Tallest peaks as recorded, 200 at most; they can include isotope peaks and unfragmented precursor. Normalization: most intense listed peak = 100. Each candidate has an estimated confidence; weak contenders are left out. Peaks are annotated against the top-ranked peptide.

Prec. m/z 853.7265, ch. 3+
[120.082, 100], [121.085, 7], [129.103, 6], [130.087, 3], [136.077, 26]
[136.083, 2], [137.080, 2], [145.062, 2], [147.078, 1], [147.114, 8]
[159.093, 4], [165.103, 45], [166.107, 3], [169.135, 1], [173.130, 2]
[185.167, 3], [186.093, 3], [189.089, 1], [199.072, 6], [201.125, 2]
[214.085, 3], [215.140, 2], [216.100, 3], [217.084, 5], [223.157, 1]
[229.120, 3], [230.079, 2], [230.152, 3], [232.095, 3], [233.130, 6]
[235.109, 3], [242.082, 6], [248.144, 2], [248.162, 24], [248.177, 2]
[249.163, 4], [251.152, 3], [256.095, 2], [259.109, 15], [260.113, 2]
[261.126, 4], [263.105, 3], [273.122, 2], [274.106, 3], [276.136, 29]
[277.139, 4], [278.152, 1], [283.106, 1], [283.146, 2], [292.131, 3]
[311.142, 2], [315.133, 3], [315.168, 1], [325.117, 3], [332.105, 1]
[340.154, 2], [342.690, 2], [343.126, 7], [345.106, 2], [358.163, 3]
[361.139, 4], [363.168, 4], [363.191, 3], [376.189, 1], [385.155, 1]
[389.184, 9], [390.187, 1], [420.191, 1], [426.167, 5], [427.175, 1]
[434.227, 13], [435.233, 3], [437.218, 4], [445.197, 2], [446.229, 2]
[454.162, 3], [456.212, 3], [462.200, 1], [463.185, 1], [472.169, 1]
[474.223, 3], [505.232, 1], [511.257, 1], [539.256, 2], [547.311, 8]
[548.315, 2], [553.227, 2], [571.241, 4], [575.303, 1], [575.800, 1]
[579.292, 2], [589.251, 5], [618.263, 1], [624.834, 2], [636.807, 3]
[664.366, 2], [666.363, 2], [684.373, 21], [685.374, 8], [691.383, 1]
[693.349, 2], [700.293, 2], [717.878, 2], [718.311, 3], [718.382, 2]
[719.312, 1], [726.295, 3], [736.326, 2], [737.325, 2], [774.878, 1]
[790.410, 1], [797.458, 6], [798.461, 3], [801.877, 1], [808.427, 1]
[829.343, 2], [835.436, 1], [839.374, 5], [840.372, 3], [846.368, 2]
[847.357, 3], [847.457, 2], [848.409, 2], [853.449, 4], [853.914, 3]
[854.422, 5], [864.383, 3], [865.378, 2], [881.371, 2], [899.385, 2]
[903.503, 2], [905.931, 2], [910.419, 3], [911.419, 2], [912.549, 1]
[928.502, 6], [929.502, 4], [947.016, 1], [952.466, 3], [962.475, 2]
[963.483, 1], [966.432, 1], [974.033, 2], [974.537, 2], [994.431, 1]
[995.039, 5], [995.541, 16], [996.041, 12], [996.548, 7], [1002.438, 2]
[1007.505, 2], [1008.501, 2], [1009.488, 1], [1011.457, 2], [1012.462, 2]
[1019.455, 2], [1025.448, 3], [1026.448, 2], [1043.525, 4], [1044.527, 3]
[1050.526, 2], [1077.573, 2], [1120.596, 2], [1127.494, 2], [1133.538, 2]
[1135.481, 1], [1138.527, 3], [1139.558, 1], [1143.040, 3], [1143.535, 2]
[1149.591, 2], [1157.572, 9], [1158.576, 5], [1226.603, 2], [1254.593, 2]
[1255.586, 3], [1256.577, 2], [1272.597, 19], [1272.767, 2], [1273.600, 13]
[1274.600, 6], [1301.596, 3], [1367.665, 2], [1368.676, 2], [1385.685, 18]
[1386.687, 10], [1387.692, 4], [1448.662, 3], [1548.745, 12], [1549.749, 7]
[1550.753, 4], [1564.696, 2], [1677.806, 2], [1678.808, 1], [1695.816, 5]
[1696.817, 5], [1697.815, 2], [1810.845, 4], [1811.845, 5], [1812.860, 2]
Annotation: y1 at 147.114 | y2 at 248.162 | y3 at 363.191 | y4 at 434.227 | y5 at 547.311 | y6 at 684.373 | y6++ at 342.690 | y7 at 797.458 | y8 at 928.502 | y9 at 1043.525 | y10 at 1157.572 | y10++ at 579.292 | y11 at 1272.597 | y11++ at 636.807 | y12 at 1385.685 | y12++ at 693.349 | y13 at 1548.745 | y13++ at 774.878 | y14 at 1695.816 | y14++ at 848.409 | y15 at 1810.845 | y15++ at 905.931 | y16++ at 962.475 | b2 at 276.136 | b3 at 363.168 | b4 at 420.191 | b8 at 864.383 | b9 at 1011.457 | y1-H2O at 129.103 | y1-NH3 at 130.087 | y2-H2O at 230.152 | y6-H2O at 666.363 | y10-H2O at 1139.558 | y11-H2O at 1254.593 | y12-H2O at 1367.665 | y14-H2O at 1677.806 | y20-H2O++ at 1133.538 | b2-NH3 at 259.109 | b6-H2O at 618.263 | b8-H2O at 846.368 | b8-NH3 at 847.357 | b9-NH3 at 994.431 | a2 at 248.144 | int(SG) at 145.062 | int(SE-CO) at 189.089 | int(SE-H2O) at 199.072 | int(LD-CO) at 201.125 | int(SGS-H2O) at 214.085 | int(QS) at 216.100 | int(SE) at 217.084 | int(IH-CO) at 223.157 | int(LD) at 229.120 | int(DN) at 230.079 | int(SGS) at 232.095 | int(DF-CO) at 235.109 | int(IH) at 251.152 | int(GSE-H2O) at 256.095 | int(DF) at 263.105 | int(QSG) at 273.122 | int(GSE) at 274.106 | int(FY-CO) at 283.146 | int(FY) at 311.142 | int(ELD-H2O) at 340.154 | int(DND) at 345.106 | int(ELD) at 358.163 | int(SGSE) at 361.139 | int(LDF) at 376.189 | int(DFY) at 426.167 | int(HIAD) at 437.218 | int(SELD) at 445.197 | int(ELDF) at 505.232 | int(LDFY) at 539.256 | immonium F at 120.082 | immonium Y at 136.077 | immonium F isotope at 121.085 | immonium Y isotope at 137.080 | y2 isotope at 249.163 | b2-NH3 isotope at 260.113 | b2 isotope at 277.139 | y4 isotope at 435.233 | y5 isotope at 548.315 | y6 isotope at 685.374 | y7 isotope at 798.461 | y8 isotope at 929.502 | b9 isotope at 1012.462 | y9 isotope at 1044.527 | y10 isotope at 1158.576 | y11-H2O isotope at 1255.586 | y11 isotope at 1273.600 | y11 2nd isotope at 1274.600 | y12-H2O isotope at 1368.676 | y12 isotope at 1386.687 | y12 2nd isotope at 1387.692 | y13 isotope at 1549.749 | y13 2nd isotope at 1550.753 | y14-H2O isotope at 1678.808 | y14 isotope at 1696.817 | y14 2nd isotope at 1697.815 | y15 isotope at 1811.845 | y15 2nd isotope at 1812.860
Match: FQSGSELDFYIDNDMIHIADTK [firm]
Elemental formula: C113H167N27O39S; Explained intensity: 65%; Cleavages seen: 19 of 21; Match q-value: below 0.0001

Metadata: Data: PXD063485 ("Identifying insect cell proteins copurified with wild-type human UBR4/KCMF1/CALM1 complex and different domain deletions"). Species: Trichoplusia ni. Sample details: strain: High Five cells; material: purified recombinant human UBR4/KCMF1/CALM1 complex with copurified insect proteins; extract: HisTrap affinity and size-exclusion purification. enzyme=trypsin. Spectra were acquired by HCD fragmentation; the instrument was Orbitrap Exploris 480.